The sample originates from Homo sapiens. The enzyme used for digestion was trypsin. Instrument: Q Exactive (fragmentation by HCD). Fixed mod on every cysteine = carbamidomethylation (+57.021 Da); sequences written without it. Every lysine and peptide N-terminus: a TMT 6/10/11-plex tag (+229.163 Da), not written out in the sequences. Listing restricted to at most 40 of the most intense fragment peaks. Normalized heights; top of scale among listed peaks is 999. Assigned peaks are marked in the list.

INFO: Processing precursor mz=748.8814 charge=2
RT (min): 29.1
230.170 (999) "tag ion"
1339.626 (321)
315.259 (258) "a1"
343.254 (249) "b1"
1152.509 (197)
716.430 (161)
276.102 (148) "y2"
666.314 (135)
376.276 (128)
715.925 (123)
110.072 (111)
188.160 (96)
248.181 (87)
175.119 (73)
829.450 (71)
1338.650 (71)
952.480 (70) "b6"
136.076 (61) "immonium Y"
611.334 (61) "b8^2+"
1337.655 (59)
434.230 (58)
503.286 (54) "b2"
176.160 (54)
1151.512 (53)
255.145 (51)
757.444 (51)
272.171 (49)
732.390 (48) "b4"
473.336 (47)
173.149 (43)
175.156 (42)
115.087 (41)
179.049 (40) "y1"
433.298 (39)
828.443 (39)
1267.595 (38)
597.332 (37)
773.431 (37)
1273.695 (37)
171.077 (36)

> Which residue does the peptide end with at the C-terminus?
Cysteine [C].

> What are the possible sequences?
ICQTYGLRPC - 0.99